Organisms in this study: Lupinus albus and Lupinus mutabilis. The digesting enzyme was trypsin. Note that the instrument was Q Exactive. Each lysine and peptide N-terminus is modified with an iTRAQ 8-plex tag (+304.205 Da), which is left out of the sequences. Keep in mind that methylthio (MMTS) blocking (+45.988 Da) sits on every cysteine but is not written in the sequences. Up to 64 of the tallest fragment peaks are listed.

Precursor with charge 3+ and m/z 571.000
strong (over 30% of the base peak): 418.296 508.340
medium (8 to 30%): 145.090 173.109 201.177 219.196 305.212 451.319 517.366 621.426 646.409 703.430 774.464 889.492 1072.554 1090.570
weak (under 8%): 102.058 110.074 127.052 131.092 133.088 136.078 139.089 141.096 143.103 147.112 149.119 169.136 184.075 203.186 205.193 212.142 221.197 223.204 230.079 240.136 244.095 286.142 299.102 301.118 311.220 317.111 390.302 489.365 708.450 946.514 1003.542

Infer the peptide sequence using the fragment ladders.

Precursor record: m/z 571.000 | charge 3+ | neutral mass 1709.978 Da.

We read the y series from the C-terminus, starting from water plus a proton (19.018):
y1 451.319: +432.301 = K(+304.21)
y2 508.340: +57.021 = G
y3 621.426: +113.086 = L/I
y4 708.450: +87.024 = S
The last y ion falls 1002.54 short of MH+, which corresponds to an open gap

b ions read from the N-terminal end; the starting point is a proton (1.007):
b1 418.296: +417.289 = L/I with the terminal +304.21
b2 517.366: +99.070 = V
b3 646.409: +129.043 = E
b4 703.430: +57.021 = G
b5 774.464: +71.034 = A
b6 889.492: +115.028 = a mass that would fit D
b7 946.514: +57.022 = G
b8 1003.542: +57.028 = G
b9 1090.570: +87.028 = S
From the last b ion up to MH+ less water: 602.40 = an open gap

What the steps support is LVEGA[115.028]GGSLGK; they leave the rest open. Any L could be I.

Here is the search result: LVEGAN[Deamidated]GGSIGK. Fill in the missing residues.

115.028 = N[Deamidated] (calculated 115.027)
The peptide's calculated mass is 1709.977 Da.

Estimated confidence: very high, 99%
Peak annotations: y2 508.34, b1 418.30, b9-H2O 1072.55, b2 517.37, y1 451.32, b5 774.46, b3 646.41, b4 703.43, y3 621.43, b9 1090.57, intact tag 305.21, b6 889.49, b8 1003.54, b7 946.51, y4 708.45, a2 489.37, internal-N[Deamidated]GG 230.08, a1 390.30, internal-N[Deamidated]GGS 317.11, internal-VEG 286.14, internal-GAN[Deamidated] 244.10, y3++ 311.22